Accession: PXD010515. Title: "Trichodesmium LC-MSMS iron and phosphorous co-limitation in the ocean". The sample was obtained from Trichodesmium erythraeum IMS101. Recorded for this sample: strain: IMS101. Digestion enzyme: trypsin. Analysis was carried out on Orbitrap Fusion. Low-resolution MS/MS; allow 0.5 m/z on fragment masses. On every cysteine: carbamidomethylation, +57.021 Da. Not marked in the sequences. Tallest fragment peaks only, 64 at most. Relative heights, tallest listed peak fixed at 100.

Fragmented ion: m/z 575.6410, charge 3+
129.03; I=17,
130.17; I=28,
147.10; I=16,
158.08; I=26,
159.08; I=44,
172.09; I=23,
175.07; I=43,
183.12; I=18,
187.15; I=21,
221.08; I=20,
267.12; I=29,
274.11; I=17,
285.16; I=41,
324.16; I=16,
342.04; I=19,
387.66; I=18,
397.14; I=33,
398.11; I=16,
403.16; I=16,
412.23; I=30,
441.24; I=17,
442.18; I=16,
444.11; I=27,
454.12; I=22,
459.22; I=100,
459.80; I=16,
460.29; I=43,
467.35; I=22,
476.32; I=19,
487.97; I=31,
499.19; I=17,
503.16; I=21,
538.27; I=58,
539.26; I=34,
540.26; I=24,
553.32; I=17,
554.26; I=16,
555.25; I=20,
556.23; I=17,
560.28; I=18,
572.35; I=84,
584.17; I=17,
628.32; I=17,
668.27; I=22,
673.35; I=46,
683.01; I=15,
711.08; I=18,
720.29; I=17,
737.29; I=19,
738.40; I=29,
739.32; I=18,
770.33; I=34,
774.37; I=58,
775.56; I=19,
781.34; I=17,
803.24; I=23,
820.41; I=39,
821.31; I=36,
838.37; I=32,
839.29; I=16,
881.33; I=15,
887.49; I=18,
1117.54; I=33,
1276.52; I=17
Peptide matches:
1. NGLWHETITTLGNLR - 99%
Formula: C76H121N23O23 | Calculated monoisotopic mass: 1723.9006 Da | Cleavages seen: 11 of 14 | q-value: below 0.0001 | From protein: DUF928 domain-containing protein (Tery_0229, Q119V7) | Protein positions: 234-248 | Neutral mass: 1723.901 Da | Order not fixed by the main ion series: N1-G2, G12-L14
Marked peaks:
y1+ +R 175.07
y4+ +GNL 459.22
y5+ +L 572.35
y6+ +T 673.35
y7+ +T 774.37
y7++ 387.66
y8+ +I 887.49
y8++ 444.11
y10+ +ET 1117.54
y11++ +H 628.32
b2+ +NG 172.09
b3+ +L 285.16
b6+ +WHE 737.29
b7+ +T 838.37
b8++ +I 476.32
y1-NH3+ 158.08
y4-H2O+ 441.24
y5-NH3+ 555.25
b3-H2O+ 267.12
b4-NH3+ 454.12
b6-NH3+ 720.29
b8-H2O++ 467.35
Imm-W 159.08
y7+ 13C 775.56
b7+ 13C 839.29